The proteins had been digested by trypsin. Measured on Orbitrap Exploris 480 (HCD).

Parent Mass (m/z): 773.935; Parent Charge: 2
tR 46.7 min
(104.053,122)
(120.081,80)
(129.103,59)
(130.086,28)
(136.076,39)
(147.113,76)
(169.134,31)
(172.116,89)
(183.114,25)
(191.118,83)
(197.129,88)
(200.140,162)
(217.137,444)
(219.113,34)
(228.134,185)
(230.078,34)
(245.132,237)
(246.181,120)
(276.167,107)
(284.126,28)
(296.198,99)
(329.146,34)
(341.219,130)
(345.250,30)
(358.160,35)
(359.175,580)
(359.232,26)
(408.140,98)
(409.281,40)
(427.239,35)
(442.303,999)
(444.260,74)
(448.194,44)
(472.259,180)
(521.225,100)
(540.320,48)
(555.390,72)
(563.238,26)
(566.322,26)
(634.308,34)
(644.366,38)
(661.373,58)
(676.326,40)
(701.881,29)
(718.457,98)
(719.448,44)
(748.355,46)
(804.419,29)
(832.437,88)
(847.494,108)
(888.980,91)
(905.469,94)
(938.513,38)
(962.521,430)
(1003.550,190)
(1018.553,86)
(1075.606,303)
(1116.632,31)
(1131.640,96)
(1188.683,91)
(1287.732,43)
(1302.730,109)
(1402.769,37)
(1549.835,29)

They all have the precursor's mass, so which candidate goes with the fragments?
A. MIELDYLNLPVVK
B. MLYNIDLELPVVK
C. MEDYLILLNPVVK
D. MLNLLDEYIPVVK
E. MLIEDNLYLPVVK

Best fit: D
Ion matches (b and y): 7 for A, 7 for B, 4 for C, 14 for D and 8 for E.

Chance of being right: 99%
Fragment ions: 104.05 [immonium M], 129.10 [y1-H2O], 130.09 [y1-NH3], 136.08 [immonium Y], 147.11 [y1], 169.13 [int. PV-CO], 197.13 [int. PV], 200.14 [int. LN-CO], 217.14 [a2], 228.13 [int. LN], 245.13 [b2], 246.18 [y2], 296.20 [int. PVV], 341.22 [int. LNL], 345.25 [y3], 358.16 [int. LDE], 359.18 [b3], 408.14 [int. DEY], 409.28 [int. IPVV], 442.30 [y4], 472.26 [b4], 521.23 [int. LDEY], 555.39 [y5], 718.46 [y6], 847.49 [y7], 962.52 [y8], 1075.61 [y9], 1188.68 [y10], 1302.73 [y11]